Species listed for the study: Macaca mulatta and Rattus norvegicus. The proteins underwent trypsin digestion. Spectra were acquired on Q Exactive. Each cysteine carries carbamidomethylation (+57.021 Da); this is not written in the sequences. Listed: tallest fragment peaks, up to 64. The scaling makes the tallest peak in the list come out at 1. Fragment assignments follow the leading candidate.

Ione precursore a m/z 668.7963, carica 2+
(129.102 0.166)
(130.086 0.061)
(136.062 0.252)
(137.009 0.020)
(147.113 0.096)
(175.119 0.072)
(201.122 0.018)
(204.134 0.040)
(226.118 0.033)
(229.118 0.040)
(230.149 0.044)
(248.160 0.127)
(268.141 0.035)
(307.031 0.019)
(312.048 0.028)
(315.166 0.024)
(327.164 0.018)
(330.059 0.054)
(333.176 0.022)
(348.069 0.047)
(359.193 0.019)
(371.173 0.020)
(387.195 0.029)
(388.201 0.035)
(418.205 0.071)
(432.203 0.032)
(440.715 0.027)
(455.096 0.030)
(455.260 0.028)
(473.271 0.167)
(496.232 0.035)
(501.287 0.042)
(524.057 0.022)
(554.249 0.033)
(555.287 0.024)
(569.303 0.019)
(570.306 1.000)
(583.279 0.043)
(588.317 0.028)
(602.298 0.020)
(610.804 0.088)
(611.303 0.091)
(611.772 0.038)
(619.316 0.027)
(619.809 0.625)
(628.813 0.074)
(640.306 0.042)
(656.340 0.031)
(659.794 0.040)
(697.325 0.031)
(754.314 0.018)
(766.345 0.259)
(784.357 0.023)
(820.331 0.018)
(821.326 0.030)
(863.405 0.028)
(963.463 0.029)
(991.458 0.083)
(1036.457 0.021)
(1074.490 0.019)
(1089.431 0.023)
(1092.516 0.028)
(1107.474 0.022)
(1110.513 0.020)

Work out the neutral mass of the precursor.
Neutral mass = 2 × (m/z − 1.00728) = 1335.578 Da.

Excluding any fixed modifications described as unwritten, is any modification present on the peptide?
Yes. Present: cyclisation to pyroglutamate on the N-terminus and phosphorylation on S8.

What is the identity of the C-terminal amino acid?
K (lysine).

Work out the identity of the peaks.
129.102: y1-H2O | 130.086: y1-NH3 | 147.113: y1 | 226.118: PQ internal | 230.149: y2-H2O | 248.160: y2 | 268.141: b2 | 327.164: PQT internal | 359.193: y3-NH3 | 432.203: b9-H3PO4^2 | 455.260: y4-H2O | 473.271: y4 | 496.232: b10-H3PO4^2 | 555.287: a5 | 583.279: b5 | 619.809: prec-H3PO4^2 | 640.306: b6 | 656.340: y7-H3PO4 | 659.794: prec-H2O^2 | 697.325: b7 | 754.314: y7 | 766.345: b8-H3PO4 | 863.405: b9-H3PO4 | 991.458: b10-H3PO4 | 1089.431: b10 | 1092.516: b11-H3PO4

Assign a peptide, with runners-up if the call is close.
{"(-17.03)-QRESVGGS(+79.97)PQTK": "99%"}

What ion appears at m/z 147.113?
m/z 147.113 is assigned as y1, that is, the last residue (K), charge 1+.

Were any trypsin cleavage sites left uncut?
Yes; the enzyme missed 1, after R2.